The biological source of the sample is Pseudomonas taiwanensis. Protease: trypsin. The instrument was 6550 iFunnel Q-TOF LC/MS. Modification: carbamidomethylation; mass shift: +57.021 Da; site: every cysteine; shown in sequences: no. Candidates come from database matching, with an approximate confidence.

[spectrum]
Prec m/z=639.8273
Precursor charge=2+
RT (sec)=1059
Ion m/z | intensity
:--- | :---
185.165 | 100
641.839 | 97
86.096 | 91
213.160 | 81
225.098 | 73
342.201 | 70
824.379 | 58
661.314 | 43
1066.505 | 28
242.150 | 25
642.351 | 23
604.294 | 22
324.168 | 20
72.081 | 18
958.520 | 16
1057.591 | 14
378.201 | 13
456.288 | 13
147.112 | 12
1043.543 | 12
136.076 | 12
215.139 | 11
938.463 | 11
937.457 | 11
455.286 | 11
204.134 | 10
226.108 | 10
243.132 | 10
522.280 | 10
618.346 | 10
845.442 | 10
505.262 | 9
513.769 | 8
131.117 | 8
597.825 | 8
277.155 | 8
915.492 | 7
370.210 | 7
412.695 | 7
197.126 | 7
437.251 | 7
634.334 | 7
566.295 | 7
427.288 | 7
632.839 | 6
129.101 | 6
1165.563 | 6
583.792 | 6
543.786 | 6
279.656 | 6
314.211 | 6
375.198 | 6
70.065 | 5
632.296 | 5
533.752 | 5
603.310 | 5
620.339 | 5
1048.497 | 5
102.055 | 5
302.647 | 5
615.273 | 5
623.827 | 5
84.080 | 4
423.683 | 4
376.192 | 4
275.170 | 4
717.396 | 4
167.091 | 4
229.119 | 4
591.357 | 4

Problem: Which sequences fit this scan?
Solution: IVEIYGPESSGK
Match probability: 0.99

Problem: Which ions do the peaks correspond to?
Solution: 70.065 [imm(P)], 72.081 [imm(V)], 84.080 [imm(K-NH3)], 86.096 [imm(L/I)], 102.055 [imm(E)], 129.101 [y1-H2O], 136.076 [imm(Y)], 147.112 [y1], 185.165 [a2], 204.134 [y2], 213.160 [b2], 215.139 [internal-EI-CO], 229.119 [internal-VE], 243.132 [internal-EI], 277.155 [internal-IY], 302.647 [y6++], 314.211 [a3], 342.201 [b3], 378.201 [y4], 412.695 [y8++], 427.288 [a4], 455.286 [b4], 505.262 [internal-VEIY], 533.752 [y10++], 604.294 [y6], 618.346 [b5], 661.314 [y7], 824.379 [y8], 937.457 [y9], 938.463 [y9 13C], 1048.497 [y10-H2O], 1066.505 [y10], 1165.563 [y11]

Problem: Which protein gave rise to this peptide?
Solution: Protein RecA (recA, A0A7L9GM63), residues 60 to 71.